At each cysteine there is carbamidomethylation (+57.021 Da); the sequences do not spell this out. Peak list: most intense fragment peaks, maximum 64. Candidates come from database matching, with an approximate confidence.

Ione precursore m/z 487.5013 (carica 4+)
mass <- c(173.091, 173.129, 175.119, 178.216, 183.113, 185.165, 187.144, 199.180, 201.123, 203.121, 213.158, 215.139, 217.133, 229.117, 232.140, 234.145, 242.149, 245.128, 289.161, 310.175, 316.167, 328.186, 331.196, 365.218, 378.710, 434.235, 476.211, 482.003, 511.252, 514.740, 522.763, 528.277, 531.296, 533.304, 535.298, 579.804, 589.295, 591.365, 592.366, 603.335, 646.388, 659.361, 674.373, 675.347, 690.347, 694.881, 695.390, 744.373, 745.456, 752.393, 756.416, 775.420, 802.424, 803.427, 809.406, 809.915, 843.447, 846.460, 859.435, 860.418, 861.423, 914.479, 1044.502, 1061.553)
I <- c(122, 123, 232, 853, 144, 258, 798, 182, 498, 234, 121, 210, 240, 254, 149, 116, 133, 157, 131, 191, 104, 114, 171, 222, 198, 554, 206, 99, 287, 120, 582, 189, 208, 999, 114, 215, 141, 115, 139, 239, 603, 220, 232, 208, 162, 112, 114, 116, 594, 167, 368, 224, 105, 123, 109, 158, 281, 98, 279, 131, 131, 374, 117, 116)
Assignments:
ion	m/z
y1+	175.12
y2+	289.16
int. PFA	316.17
y5++	378.71
b5-NH3+	511.25
y8-NH3++	522.76
b5+	528.28
y3+	531.30
y9++	579.80
y4+	659.36
b6+	675.35
y5+	756.42
y6+	843.45
y14++	860.42
y7+	914.48
y8+	1061.55
Sequence: KVEGNFNPFASPQK(+114.04)NR 99%
Modified residues: a diglycine remnant of ubiquitin on K14
Precursor error: +0.1 ppm
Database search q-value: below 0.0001
Source protein: Protein ILRUN (ILRUN, Q9H6K1)
Taxon: Homo sapiens
Neutral mass: 1945.976 Da
Residues the ladder does not order: K1-V2, E3-N5

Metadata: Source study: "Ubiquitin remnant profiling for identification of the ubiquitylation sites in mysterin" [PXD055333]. The sample was taken from Homo sapiens. Recorded for this sample: strain: HEK293T; material: cells; genotype: mysterin RZ finger mutant (H4509A) overexpression; extract: K-ε-GG ubiquitin remnant peptide enrichment. Proteins were digested with trypsin. The fragmentation method was HCD, and the measurements were made on Orbitrap Fusion Lumos.